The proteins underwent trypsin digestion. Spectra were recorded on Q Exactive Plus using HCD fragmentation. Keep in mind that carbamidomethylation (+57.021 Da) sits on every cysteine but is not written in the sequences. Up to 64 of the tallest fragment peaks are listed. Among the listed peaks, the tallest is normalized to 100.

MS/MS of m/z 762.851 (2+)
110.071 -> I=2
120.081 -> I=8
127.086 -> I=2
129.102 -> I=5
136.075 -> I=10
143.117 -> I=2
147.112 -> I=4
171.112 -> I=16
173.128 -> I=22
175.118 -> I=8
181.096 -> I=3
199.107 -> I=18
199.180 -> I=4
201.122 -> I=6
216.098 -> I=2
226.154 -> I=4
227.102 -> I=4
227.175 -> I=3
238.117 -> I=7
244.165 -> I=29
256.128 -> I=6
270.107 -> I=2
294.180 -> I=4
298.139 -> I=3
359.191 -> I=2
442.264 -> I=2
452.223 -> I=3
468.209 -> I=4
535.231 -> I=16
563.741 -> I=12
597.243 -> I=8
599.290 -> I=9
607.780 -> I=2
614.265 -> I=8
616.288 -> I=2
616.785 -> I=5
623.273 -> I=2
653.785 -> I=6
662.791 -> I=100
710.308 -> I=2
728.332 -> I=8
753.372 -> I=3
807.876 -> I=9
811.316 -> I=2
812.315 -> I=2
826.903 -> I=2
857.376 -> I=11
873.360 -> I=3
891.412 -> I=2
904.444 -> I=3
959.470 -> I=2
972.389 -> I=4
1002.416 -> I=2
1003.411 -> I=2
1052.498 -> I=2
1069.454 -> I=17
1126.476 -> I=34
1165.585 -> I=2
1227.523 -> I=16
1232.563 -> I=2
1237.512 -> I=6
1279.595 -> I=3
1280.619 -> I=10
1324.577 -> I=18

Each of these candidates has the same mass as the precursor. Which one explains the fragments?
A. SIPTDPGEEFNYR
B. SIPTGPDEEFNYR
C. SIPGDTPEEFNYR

B fits best.

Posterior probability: 0.99
Labelled peaks: 175.118 is y1+; 452.223 is y3+; 599.290 is y4+; 728.332 is y5+; 857.376 is y6+; 1069.454 is y8+; 535.231 is y8++; 1126.476 is y9+; 563.741 is y9++; 1227.523 is y10+; 614.265 is y10++; 1324.577 is y11+; 662.791 is y11++; 201.122 is b2+; 653.785 is y11-H2O++; 173.128 is a2+; 171.112 is PT-CO internal; 181.096 is PT-H2O internal; 199.107 is PT internal; 238.117 is PTG-H2O internal; 256.128 is PTG internal; 270.107 is GPD internal; 468.209 is PTGPD internal; 120.081 is imm F; 136.075 is imm Y